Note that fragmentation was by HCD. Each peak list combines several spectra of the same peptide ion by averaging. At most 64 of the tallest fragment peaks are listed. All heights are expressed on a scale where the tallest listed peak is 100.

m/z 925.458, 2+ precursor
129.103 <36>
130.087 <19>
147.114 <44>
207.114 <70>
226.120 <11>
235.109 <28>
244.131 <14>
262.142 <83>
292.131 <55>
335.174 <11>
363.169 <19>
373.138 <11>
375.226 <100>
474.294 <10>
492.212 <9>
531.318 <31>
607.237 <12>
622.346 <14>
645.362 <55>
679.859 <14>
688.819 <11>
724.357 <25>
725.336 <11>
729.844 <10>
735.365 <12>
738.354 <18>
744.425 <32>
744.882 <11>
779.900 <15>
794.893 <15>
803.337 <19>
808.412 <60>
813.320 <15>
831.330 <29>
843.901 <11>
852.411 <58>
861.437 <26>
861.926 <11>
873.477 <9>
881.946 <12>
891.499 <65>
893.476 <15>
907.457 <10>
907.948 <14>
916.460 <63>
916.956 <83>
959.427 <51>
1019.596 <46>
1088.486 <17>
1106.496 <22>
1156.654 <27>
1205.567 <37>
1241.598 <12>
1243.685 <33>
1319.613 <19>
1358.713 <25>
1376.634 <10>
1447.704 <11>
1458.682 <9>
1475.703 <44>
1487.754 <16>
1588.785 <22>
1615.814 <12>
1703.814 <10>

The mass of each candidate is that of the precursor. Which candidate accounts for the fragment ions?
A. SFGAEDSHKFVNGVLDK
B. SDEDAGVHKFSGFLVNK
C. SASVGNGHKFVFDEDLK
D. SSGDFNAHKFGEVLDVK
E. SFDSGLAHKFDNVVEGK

A, namely SFGAEDSHKFVNGVLDK. A count of matched b and y ions gives 37 for A, 4 for B, 7 for C, 7 for D and 14 for E.

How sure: 0.99
What each peak is: y1 at 147.114 | y2 at 262.142 | y3 at 375.226 | y4 at 474.294 | y5 at 531.318 | y6 at 645.362 | y7 at 744.425 | y8 at 891.499 | y9 at 1019.596 | y10 at 1156.654 | y11 at 1243.685 | y11^2 at 622.346 | y12 at 1358.713 | y12^2 at 679.859 | y13 at 1487.754 | y14^2 at 779.900 | y15 at 1615.814 | y15^2 at 808.412 | y16^2 at 881.946 | b2 at 235.109 | b3 at 292.131 | b4 at 363.169 | b5 at 492.212 | b6 at 607.237 | b8 at 831.330 | b9 at 959.427 | b10 at 1106.496 | b11 at 1205.567 | b12 at 1319.613 | b13 at 1376.634 | b13^2 at 688.819 | b14 at 1475.703 | b14^2 at 738.354 | b15 at 1588.785 | b15^2 at 794.893 | b16 at 1703.814 | b16^2 at 852.411 | y1-H2O at 129.103 | y1-NH3 at 130.087 | y2-H2O at 244.131 | b8-H2O at 813.320 | b10-H2O at 1088.486 | b14-NH3 at 1458.682 | b14-NH3^2 at 729.844 | b16-NH3^2 at 843.901 | a2 at 207.114 | a4 at 335.174 | a8 at 803.337 | a14 at 1447.704 | precursor-H2O^2 at 916.460 | precursor-NH3^2 at 916.956 | int(GAED) at 373.138